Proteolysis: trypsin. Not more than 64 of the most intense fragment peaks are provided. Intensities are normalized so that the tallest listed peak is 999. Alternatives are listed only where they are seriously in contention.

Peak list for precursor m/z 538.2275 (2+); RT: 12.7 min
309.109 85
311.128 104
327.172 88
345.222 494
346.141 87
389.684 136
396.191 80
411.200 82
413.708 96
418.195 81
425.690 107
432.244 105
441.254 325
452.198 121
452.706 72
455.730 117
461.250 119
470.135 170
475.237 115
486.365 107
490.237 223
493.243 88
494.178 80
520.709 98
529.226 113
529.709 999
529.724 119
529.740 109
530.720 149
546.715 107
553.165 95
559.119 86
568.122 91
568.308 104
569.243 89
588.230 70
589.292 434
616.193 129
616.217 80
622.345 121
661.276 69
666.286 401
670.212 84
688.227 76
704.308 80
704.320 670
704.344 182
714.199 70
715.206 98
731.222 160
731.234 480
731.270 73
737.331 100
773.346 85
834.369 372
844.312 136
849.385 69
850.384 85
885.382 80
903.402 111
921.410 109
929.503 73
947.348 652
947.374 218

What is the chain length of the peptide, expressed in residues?
The peptide has 8 residues.

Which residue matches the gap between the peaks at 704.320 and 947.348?
Gap of 243.028 observed, consistent with residue mass 243.030 for tyrosine (Y) with phosphorylation.

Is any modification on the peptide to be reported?
Yes, it is modified: phosphorylation on Y2.

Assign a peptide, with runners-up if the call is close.
KY[Phospho]DEDLGR 99%

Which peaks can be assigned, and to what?
345.222 is y3+, 589.292 is y5+, 704.320 is y6+, 947.348 is y7+, 616.193 is b4+, 731.234 is b5+, 844.312 is b6+, 470.135 is b3-NH3+, 714.199 is b5-NH3+, 529.226 is prec-H2O++, 529.709 is prec-NH3++, 529.724 is prec-H2O++ M+1

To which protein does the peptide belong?
Spermatogenesis-associated serine-rich protein 2 (SPATS2, Q86XZ4), residues 343 to 350.